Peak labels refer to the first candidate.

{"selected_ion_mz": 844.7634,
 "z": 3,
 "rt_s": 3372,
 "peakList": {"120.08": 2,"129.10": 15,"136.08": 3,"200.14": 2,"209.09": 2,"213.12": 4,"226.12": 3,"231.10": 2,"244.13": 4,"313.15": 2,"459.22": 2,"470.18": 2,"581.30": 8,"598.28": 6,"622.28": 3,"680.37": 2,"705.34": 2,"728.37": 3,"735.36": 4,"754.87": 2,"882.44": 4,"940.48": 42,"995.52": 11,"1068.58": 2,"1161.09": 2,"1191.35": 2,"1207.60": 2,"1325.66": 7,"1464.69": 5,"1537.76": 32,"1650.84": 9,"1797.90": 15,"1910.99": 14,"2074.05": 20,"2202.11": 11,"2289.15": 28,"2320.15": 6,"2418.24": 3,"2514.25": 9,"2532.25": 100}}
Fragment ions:
  120.08 F immonium
  136.08 Y immonium
  200.14 internal AK
  213.12 y(2)
  226.12 b(2)-H2O
  244.13 b(2)
  313.15 b(3)-H2O
  459.22 b(5)
  470.18 internal PDGEA
  581.30 y(5)
  598.28 internal PDGEAK
  622.28 b(6)
  680.37 y(6)
  728.37 internal PYVPRD
  735.36 b(7)
  882.44 b(8)
  940.48 y(8)
  995.52 b(9)
  1068.58 y(9)
  1207.60 b(11)
  1464.69 b(14)
  1537.76 y(14)
  1650.84 y(15)
  1797.90 y(16)
  1910.99 y(17)
  2074.05 y(18)
  2202.11 y(20)
  2289.15 y(21)
  2320.15 b(21)
  2532.25 p
Candidate: DKSGAYLFLPDGEAKPYVPRDPP (high, 99%)
Molecular formula: C117H174N28O35; Error: -0.5 ppm; Cleavages seen: 13 of 22; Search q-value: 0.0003; Protein match: Alpha-mannosidase (MAN2A2, E1BGJ4); Organism: Bos taurus; Residues the ladder does not order: D1-K2, G4-A5, P10-D11, G12-A14, P16-Y17, P19-D21

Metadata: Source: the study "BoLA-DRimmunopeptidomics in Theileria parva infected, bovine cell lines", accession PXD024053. Organism of origin: Bos taurus. The experiment did not involve protease digestion of the sample.